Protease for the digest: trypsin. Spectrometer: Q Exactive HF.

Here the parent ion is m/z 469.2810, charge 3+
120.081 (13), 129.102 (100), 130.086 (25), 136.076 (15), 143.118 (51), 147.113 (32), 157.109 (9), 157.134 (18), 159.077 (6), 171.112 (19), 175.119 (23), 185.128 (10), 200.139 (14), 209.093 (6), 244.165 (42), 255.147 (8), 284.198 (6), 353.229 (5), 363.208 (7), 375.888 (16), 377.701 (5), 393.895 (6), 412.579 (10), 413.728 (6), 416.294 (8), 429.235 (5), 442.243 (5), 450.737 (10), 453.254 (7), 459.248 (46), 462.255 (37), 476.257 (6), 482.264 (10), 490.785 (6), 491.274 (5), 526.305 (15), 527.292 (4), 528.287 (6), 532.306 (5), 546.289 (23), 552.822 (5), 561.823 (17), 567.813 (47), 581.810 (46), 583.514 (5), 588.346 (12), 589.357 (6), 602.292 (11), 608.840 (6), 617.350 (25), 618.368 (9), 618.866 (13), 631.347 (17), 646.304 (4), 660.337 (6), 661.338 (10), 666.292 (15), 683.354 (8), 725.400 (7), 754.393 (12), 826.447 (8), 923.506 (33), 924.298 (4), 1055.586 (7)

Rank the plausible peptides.
GLLAKPTHGDKIR
Confidence: 99%
Not ruled out: none in contention

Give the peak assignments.
143.12 is a2; 462.26 is y8++; 923.51 is y8; 175.12 is y1; 171.11 is b2; 561.82 is y10++; 526.31 is y9++; 200.14 is y3-NH3++; 618.87 is y11++ isotope; 588.35 is y5; 412.58 is y11+++; 618.37 is y11++; 157.11 is y1-H2O; 826.45 is y7; 416.29 is y3; 453.25 is y8-H2O++; 363.21 is y6++; 725.40 is y6; 284.20 is b3; 413.73 is y7++; 552.82 is y10-H2O++